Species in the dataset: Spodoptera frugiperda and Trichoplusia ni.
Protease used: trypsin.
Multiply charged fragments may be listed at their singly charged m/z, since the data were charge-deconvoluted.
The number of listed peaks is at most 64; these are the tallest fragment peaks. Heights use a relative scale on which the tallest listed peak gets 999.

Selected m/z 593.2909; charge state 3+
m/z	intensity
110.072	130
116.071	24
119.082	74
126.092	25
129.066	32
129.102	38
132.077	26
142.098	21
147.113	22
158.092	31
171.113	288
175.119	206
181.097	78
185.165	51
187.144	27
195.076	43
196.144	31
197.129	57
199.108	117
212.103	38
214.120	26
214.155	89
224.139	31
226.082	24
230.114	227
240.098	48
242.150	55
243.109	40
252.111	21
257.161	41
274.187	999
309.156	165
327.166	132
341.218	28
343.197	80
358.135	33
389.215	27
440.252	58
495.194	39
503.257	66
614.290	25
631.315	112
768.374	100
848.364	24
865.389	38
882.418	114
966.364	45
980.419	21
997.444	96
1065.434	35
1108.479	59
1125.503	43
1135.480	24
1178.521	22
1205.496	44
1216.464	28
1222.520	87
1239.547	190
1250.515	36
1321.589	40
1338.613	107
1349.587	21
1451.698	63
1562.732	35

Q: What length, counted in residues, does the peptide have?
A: 15 amino acid residues.

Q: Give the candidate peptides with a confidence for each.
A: PTQLVNQDNHQNDVR, probability 99%

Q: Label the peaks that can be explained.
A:
110.072  Imm-H
158.092  y1-17
171.113  a2
175.119  y1
181.097  b2-18
199.108  b2
212.103  internal-TQ-18
214.120  internal-VN
214.155  internal-QL-28
230.114  internal-TQ
242.150  internal-QL
243.109  internal-NQ
252.111  internal-NH
257.161  y2-17
274.187  y2
309.156  b3-18
327.166  b3
341.218  internal-QLV
343.197  internal-TQL
358.135  internal-NQD
389.215  y3
440.252  b4
495.194  internal-QDNH
503.257  y4
614.290  y5-17
631.315  y5
768.374  y6
865.389  y7-17
882.418  y7
980.419  y8-17
997.444  y8
1108.479  y9-17
1125.503  y9
1222.520  y10-17
1239.547  y10
1321.589  y11-17
1338.613  y11
1451.698  y12
1562.732  y13-17